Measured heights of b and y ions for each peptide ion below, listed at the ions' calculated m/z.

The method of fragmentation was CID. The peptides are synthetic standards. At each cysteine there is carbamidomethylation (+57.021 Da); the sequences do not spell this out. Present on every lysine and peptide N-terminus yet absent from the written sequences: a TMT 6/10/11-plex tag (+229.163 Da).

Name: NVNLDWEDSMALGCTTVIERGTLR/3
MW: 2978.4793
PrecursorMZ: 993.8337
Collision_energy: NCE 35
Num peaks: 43
301.690 4 y_5²⁺
344.213 5 b_1
443.282 5 b_2
446.272 4 y_4
472.288 1 y_8²⁺
522.812 1 y_9²⁺
557.324 8 b_3
573.336 2 y_10²⁺
602.373 4 y_5
653.351 2 y_11²⁺
670.409 9 b_4
681.862 3 y_12²⁺
738.404 3 y_13²⁺
773.922 3 y_14²⁺
785.435 51 b_5
839.442 3 y_15²⁺
844.500 2 y_7
882.958 100 y_16²⁺
940.472 19 y_17²⁺
943.568 6 y_8
971.515 12 b_6
1004.993 2 y_18²⁺
1044.616 1 y_9
1098.033 59 y_19²⁺
1100.557 10 b_7
1145.664 1 y_10
1155.546 9 y_20²⁺
1212.088 6 y_21²⁺
1215.584 31 b_8
1267.615 5 b_20²⁺
1269.110 15 y_22²⁺
1296.125 2 b_21²⁺
1302.616 8 b_9
1305.694 2 y_11
1318.644 13 y_23²⁺
1346.649 8 b_22²⁺
1362.716 2 y_12
1403.191 15 b_23²⁺
1433.657 3 b_10
1504.694 5 b_11
1617.778 3 b_12
1674.799 1 b_13
1764.910 1 y_16

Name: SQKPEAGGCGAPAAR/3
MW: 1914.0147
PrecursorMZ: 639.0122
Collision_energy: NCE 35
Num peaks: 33
243.145 1 y_5²⁺
246.156 1 y_2
317.202 7 b_1
380.182 4 y_8²⁺
401.763 64 b_3²⁺
414.246 15 y_4
444.211 2 y_10²⁺
445.261 9 b_2
450.289 3 b_4²⁺
485.283 6 y_5
508.733 1 y_11²⁺
514.811 100 b_5²⁺
542.305 17 y_6
550.329 38 b_6²⁺
557.259 6 y_12²⁺
578.840 17 b_7²⁺
607.351 22 b_8²⁺
687.366 18 b_9²⁺
702.335 8 y_7
715.877 44 b_10²⁺
735.888 24 y_13²⁺
751.395 76 b_11²⁺
759.357 10 y_8
799.922 25 b_12²⁺
802.519 9 b_3
816.378 30 y_9
835.440 25 b_13²⁺
870.959 36 b_14²⁺
887.415 52 y_10
1016.458 2 y_11
1028.614 1 b_5
1113.511 36 y_12
1501.783 1 b_11

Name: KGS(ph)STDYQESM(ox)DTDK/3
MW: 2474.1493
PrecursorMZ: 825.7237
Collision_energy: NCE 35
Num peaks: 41
294.218 4 b_1²⁺
322.728 5 b_2²⁺
376.276 60 y_1
406.228 7 b_3²⁺
449.744 2 b_4²⁺
471.226 2 y_6²⁺
491.303 30 y_2
500.267 20 b_5²⁺
535.747 4 y_7²⁺
557.781 100 b_6²⁺
587.428 5 b_1
592.350 67 y_3
599.777 7 y_8²⁺
639.313 25 b_7²⁺
644.450 3 b_2
681.308 5 y_9²⁺
703.342 56 b_8²⁺
707.377 38 y_4
738.822 3 y_10²⁺
767.863 71 b_9²⁺
789.346 9 y_11²⁺
811.448 6 b_3
832.862 1 y_12²⁺
854.413 17 y_5
884.897 14 b_11²⁺
898.480 2 b_4
941.445 54 y_6
942.410 65 b_12²⁺
944.871 3 y_14²⁺
992.934 10 b_13²⁺
999.528 1 b_5
1050.448 49 b_14²⁺
1070.487 29 y_7
1114.555 10 b_6
1198.546 9 y_8
1277.618 4 b_7
1361.609 39 y_9
1405.677 2 b_8
1476.636 7 y_10
1577.684 2 y_11
1664.716 8 y_12